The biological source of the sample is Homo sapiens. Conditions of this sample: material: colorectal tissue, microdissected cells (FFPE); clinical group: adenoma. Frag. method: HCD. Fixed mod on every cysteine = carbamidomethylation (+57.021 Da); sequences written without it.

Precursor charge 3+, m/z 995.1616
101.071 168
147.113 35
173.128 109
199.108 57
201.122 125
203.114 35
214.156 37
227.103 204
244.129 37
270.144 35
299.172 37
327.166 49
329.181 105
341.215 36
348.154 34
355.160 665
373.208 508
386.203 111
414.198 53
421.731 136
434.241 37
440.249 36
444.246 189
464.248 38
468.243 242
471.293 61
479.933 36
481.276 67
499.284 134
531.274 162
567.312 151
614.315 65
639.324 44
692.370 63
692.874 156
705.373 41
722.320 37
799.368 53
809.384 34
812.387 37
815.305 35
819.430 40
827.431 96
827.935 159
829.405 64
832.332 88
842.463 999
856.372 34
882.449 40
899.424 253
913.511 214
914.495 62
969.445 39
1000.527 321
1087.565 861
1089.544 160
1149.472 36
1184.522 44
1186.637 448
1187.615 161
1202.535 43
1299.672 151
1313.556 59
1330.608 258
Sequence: SLQGIDSQCVNQPEQLVSSAPTLSAPEK
Confidence: 0.99
Molecular formula: C125H207N35O47S
Monoisotopic mass: 2982.4604 Da
Precursor error: +0.9 ppm
Intensity explained: 79%
Cleavages seen: 17 of 27
Protein's organism: Homo sapiens
Measured neutral mass: 2982.463 Da
Fragment matches: 842.463 is y(8), 1087.565 is y(11), 355.160 is QPE internal, 373.208 is y(3), 1186.637 is y(12), 1000.527 is y(10), 1330.608 is b(12), 468.243 is PEQL internal, 913.511 is y(9), 227.103 is PE internal, 444.246 is y(4), 101.071 is immonium Q, 531.274 is y(5), 827.935 is y(16)(2+)+i, 567.312 is PEQLV internal, 421.731 is y(8)(2+), 499.284 is b(5), 201.122 is b(2), 386.203 is b(4), 173.128 is a(2), 329.181 is b(3), 827.431 is y(16)(2+), 481.276 is b(5)-H2O, 614.315 is b(6), 829.405 is b(8), 471.293 is a(5), 199.108 is PT internal, 414.198 is QGID internal, 1184.522 is b(11)-H2O, 1202.535 is b(11), 705.373 is y(14)-H2O(2+), 882.449 is y(17)-H2O(2+), 299.172 is LQG internal, 812.387 is b(8)-NH3, 341.215 is QLV internal, 270.144 is APT internal, 147.113 is y(1)